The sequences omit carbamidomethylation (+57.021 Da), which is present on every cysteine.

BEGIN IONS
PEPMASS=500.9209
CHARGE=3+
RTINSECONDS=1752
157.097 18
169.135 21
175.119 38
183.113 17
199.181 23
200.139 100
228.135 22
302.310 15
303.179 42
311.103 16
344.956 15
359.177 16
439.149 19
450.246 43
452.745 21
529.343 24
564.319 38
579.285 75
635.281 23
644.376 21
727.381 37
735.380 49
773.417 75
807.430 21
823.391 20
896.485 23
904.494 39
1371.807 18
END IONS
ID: ADHDLTIGVEFGAR, confident, 99%
Modifications: none; Chemical formula: C65H101N19O22; Theoretical neutral mass: 1499.7369 Da; Explained intensity: 35%; Backbone bonds with an ion: 7 of 13; Measured neutral mass: 1499.741 Da; Residues whose order the peaks leave open: A1-D4, L5-I7, G12-A13
Peak labels:
y1	175.12
y3	303.18
b4	439.15
y4	450.25
y5	579.29
b6-H2O	635.28
y7	735.38
b8	823.39

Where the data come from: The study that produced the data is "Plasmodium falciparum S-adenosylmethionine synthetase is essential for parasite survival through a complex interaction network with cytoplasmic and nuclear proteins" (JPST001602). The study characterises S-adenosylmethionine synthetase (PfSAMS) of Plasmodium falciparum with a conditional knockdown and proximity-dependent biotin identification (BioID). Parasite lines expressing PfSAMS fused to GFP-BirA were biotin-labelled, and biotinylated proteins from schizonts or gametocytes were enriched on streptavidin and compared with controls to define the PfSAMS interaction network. Recorded for this sample: organism: Plasmodium falciparum; strain: NF54; extract: streptavidin pull-down of biotinylated proteins; method: nanoLC-MS/MS Orbitrap Exploris 480 DDA positive mode. Protease used: trypsin. For these spectra the fragmentation method was HCD.